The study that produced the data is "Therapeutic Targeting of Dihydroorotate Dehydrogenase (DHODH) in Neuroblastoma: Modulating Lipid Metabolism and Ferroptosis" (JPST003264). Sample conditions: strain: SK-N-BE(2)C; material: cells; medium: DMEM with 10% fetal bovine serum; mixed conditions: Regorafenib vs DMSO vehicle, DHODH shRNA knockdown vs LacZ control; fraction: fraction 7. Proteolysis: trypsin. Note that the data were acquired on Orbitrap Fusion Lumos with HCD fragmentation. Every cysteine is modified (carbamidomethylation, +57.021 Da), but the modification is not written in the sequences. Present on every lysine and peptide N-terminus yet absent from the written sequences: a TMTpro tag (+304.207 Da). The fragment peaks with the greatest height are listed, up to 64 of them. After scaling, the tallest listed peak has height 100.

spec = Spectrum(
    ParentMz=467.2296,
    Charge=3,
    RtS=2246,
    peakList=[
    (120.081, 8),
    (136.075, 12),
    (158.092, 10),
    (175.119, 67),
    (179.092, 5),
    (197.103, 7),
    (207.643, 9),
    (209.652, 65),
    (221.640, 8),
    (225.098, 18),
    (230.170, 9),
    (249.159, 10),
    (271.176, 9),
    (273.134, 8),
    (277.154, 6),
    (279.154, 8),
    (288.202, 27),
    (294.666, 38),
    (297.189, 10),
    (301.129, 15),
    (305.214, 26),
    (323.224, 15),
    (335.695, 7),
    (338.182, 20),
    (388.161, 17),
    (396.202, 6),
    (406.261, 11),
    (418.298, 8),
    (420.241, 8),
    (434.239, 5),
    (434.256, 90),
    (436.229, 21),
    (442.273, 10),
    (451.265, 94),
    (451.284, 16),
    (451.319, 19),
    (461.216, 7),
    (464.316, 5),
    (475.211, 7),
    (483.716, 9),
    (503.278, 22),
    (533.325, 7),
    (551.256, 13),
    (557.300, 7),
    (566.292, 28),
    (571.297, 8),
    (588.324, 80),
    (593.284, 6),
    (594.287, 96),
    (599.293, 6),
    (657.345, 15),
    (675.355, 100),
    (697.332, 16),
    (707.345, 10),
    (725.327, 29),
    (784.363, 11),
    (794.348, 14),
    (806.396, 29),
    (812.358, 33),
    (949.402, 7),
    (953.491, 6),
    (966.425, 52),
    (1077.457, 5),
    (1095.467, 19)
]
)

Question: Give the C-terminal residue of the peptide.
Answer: Arginine, symbol R.

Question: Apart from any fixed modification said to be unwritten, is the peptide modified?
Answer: No, none.

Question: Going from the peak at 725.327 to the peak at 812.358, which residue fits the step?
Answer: The gap equals 87.031 and corresponds to serine (S), which has a residue mass of 87.032.

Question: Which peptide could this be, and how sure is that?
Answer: ECMSHYLR, probability 99%

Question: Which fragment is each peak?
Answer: 136.075 Y immonium, 158.092 y1-NH3, 175.119 y1, 197.103 internal-SH-CO, 225.098 internal-SH, 249.159 internal-YL-CO, 271.176 y2-NH3, 273.134 internal-HY-CO, 277.154 internal-YL, 288.202 y2, 294.666 y4²⁺, 301.129 internal-HY, 305.214 whole tag, 338.182 y5²⁺, 388.161 internal-SHY, 406.261 a1, 434.239 y3-NH3, 434.256 b1, 451.265 y3, 475.211 b5²⁺, 483.716 y7²⁺, 566.292 a2, 571.297 y4-NH3, 588.324 y4, 594.287 b2, 657.345 y5-H2O, 675.355 y5, 697.332 a3, 725.327 b3, 784.363 a4, 794.348 b4-H2O, 806.396 y6, 812.358 b4, 966.425 y7

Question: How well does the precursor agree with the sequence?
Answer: By calculation the m/z is 467.2309, which means an error of -2.8 ppm.

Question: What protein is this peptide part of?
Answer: Gamma-tubulin complex component 3 (TUBGCP3, Q96CW5), residues 655 to 662.

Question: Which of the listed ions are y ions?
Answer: y1, y2, y3, y4, y5, y6 and y7.

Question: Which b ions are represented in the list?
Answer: b1, b2, b3, b4 and b5.